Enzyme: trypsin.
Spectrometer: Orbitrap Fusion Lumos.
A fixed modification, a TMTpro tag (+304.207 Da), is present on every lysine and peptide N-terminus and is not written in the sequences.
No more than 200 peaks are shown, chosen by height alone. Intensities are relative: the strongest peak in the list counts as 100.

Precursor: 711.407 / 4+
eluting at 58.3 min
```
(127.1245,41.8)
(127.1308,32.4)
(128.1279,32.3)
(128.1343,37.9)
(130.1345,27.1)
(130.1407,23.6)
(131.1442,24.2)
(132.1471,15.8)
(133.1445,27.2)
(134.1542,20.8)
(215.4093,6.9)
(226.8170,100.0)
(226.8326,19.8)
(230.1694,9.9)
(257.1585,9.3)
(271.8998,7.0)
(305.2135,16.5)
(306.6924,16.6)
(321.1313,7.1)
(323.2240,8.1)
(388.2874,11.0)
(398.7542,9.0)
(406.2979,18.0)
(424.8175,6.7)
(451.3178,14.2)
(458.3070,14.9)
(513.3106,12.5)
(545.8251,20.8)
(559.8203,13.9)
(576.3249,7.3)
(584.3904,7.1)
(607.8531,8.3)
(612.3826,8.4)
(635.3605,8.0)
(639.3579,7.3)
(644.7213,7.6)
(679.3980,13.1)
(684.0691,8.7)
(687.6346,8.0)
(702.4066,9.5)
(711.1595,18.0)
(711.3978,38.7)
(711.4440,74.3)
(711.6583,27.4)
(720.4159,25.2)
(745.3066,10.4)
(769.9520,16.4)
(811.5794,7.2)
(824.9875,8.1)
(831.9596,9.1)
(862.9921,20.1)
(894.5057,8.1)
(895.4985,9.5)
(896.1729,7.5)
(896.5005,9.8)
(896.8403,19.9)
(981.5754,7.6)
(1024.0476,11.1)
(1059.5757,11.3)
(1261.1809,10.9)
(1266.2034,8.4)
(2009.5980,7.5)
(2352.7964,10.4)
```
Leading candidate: AHVIAGAGHWVHAEKPDAVLR (fairly high, 90%)
Modified residues: only the fixed ones | Intensity explained: 46% | Backbone bonds with an ion: 9 of 20 | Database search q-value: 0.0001 | Measured neutral mass: 2841.599 Da | Residues the ladder does not order: A1-H2, G6-G8, H12-D17, A18-R21
Marked peaks: 127.1245 reporter ion; 128.1343 reporter ion; 127.1308 reporter ion; 128.1279 reporter ion; 133.1445 reporter ion; 130.1345 reporter ion; 720.4159 y10++; 131.1442 reporter ion; 130.1407 reporter ion; 134.1542 reporter ion; 862.9921 y12++; 306.6924 b3++; 305.2135 intact tag; 769.9520 y11++; 132.1471 reporter ion; 458.3070 y4; 559.8203 b9++; 513.3106 b2; 1059.5757 y17++; 1024.0476 y16++; 257.1585 b2++; 398.7542 b5++; 612.3826 b3; 607.8531 y8-NH3++; 981.5754 b8; 584.3904 a3